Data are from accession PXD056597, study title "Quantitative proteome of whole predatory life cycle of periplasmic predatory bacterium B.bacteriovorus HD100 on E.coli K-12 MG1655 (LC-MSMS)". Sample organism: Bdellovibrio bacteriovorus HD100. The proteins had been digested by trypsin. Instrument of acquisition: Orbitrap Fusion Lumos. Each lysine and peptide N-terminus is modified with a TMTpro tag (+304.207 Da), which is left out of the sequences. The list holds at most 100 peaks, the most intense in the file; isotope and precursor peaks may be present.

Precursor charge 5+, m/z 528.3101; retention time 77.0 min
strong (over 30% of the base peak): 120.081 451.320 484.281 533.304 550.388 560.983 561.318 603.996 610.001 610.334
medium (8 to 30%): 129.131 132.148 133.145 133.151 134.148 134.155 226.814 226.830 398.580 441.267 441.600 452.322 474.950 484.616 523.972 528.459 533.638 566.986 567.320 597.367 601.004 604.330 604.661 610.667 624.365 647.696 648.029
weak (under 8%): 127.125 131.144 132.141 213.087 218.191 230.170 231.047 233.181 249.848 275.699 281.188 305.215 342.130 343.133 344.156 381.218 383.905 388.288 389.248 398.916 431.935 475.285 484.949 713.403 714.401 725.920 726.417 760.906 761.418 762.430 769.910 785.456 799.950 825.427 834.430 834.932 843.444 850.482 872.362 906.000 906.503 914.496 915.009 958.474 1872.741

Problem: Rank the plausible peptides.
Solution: FATHKQEFTELFVK, probability 0.99

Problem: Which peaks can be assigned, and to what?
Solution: [(120.081, "immonium F"), (127.125, "reporter ion"), (129.131, "reporter ion"), (131.144, "reporter ion"), (132.141, "reporter ion"), (132.148, "reporter ion"), (133.145, "reporter ion"), (133.151, "reporter ion"), (134.148, "reporter ion"), (134.155, "reporter ion"), (275.699, "y2(2+)"), (305.215, "cleaved tag"), (381.218, "b4(2+)"), (398.580, "b5(3+)"), (398.916, "b5(3+) M+1"), (441.267, "b6(3+)"), (441.600, "b6(3+) M+1"), (451.320, "y1"), (452.322, "y1 M+1"), (484.281, "b7(3+)"), (484.616, "b7(3+) M+1"), (484.949, "b7(3+) M+2"), (533.304, "b8(3+)"), (533.638, "b8(3+) M+1"), (550.388, "y2"), (566.986, "b9(3+)"), (567.320, "b9(3+) M+1"), (597.367, "b5(2+)"), (610.001, "b10(3+)"), (610.334, "b10(3+) M+1"), (610.667, "b10(3+) M+2"), (624.365, "b3"), (647.696, "b11(3+)"), (648.029, "b11(3+) M+1"), (725.920, "b7(2+)"), (726.417, "b7(2+) M+1"), (914.496, "b10(2+)")]

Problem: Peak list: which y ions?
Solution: y1 and y2.